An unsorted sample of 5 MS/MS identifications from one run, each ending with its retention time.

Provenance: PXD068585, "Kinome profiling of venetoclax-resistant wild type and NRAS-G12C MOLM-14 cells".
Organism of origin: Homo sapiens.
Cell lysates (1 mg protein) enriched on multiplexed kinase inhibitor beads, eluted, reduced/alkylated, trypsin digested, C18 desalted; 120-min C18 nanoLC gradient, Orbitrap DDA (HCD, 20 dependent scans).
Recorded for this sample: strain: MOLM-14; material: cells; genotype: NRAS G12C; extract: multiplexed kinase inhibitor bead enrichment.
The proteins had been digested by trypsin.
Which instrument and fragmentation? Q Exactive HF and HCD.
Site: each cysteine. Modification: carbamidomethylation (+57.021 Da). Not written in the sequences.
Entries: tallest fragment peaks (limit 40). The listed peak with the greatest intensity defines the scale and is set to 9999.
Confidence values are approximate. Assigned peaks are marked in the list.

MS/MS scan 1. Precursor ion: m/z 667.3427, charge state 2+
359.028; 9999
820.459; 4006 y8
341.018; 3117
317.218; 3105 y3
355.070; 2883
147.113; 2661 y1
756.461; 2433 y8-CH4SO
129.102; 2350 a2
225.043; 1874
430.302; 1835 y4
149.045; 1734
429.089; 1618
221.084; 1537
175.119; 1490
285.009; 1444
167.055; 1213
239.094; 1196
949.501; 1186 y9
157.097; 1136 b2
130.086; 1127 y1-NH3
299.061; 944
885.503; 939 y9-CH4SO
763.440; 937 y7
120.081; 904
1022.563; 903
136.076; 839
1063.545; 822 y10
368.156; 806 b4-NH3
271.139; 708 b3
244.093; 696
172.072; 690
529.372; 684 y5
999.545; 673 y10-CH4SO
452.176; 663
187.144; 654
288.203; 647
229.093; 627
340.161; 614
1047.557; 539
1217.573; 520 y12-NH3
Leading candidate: VGNNEGSM[Oxidation]VLGLK [almost certain]
tR = 64.0 min

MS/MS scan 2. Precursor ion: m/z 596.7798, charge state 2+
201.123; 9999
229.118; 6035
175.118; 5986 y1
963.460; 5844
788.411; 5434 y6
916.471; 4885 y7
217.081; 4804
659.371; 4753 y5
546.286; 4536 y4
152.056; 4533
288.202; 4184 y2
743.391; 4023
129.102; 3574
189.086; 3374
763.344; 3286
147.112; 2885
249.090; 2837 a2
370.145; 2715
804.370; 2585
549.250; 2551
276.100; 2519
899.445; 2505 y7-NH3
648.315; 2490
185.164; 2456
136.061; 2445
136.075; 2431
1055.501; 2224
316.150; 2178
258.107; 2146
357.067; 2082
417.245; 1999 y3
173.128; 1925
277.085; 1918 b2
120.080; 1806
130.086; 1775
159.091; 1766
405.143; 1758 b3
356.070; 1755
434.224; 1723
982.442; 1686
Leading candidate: M[Oxidation]EQEIEEIR [almost certain]
tR = 48.2 min

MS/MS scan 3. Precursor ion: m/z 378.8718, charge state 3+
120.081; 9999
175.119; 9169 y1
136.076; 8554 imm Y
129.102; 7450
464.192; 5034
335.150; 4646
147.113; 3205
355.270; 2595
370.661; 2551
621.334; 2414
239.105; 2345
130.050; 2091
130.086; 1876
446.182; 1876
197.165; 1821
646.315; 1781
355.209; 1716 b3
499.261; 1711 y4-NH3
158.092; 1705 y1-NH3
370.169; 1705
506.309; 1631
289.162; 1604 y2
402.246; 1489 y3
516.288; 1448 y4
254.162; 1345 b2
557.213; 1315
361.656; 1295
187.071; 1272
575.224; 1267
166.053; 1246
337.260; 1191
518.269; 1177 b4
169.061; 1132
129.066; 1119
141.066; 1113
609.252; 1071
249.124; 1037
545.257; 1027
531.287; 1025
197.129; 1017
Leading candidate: RPTYTNLNR [almost certain]
tR = 25.8 min

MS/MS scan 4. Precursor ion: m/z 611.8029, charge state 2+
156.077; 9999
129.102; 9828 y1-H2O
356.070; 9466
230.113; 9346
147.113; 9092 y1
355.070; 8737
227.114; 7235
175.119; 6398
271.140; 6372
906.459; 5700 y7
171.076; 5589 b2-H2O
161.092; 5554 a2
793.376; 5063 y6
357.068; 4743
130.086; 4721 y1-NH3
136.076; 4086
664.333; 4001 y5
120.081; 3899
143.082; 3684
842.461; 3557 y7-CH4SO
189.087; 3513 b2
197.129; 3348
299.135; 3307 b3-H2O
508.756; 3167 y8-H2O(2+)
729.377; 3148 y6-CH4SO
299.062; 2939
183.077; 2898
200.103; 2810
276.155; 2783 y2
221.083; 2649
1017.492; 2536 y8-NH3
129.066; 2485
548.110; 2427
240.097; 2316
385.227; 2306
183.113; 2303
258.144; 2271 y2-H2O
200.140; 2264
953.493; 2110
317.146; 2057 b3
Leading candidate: STQLEM[Oxidation]QLEK [almost certain]
tR = 48.5 min

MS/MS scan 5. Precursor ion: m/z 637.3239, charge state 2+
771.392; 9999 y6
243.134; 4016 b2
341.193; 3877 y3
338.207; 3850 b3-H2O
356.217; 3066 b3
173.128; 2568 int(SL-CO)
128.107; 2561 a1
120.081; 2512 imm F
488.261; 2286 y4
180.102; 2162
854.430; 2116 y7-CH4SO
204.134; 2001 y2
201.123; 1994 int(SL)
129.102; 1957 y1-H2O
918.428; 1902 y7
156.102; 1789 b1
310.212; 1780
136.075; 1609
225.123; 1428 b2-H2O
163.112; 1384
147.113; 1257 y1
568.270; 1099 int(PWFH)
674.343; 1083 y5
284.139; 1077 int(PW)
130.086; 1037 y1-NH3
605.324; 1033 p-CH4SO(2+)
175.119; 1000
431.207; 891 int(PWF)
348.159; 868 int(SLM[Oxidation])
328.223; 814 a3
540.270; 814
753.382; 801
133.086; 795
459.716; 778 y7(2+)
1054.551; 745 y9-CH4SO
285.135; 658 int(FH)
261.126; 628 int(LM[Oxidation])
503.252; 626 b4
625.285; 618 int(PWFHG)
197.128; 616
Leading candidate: [Acetyl]-LSLM[Oxidation]PWFHGK [highly likely]
tR = 118.6 min